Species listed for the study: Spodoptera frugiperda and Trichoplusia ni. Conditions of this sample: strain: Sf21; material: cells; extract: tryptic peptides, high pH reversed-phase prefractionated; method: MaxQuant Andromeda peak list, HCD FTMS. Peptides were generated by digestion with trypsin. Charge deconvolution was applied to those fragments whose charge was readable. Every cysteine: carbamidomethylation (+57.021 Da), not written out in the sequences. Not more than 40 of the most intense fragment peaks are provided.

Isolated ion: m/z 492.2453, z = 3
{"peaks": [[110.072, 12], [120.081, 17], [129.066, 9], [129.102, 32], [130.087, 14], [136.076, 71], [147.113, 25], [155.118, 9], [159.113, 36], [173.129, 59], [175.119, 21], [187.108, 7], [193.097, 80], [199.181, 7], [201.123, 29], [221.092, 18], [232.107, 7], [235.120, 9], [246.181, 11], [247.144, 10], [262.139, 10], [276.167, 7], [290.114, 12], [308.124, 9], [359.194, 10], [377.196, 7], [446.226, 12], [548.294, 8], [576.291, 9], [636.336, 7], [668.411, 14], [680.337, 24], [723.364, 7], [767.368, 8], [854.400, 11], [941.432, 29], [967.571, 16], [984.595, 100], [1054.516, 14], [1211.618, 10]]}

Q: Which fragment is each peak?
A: imm(H) (110.072), y1-H2O (129.102), y1-NH3 (130.087), imm(Y) (136.076), y1 (147.113), int(SI-CO) (173.129), a2 (193.097), int(SI) (201.123), b2 (221.092), int(PH) (235.120), y2 (262.139), b3-H2O (290.114), b3 (308.124), y3 (359.194), y4 (446.226), y6 (680.337), y7 (767.368), y8 (854.400), y9 (941.432), y10 (1054.516)

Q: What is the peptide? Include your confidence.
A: GYSILSSSPHSPDK (prob. 0.99)

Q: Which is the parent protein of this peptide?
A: Uncharacterized protein LOC118274605 (LOC118274605, A0A9R0EP52, Spodoptera frugiperda), residues 839 to 852.

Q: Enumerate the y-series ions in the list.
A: y1, y2, y3, y4, y6, y7, y8, y9 and y10.

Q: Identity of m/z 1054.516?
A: At m/z 1054.516 the ion is y10, which denotes the last 10 residues (LSSSPHSPDK), charge 1+.

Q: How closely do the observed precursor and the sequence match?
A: That is an error of +2.8 ppm, since the calculated m/z is 492.2439.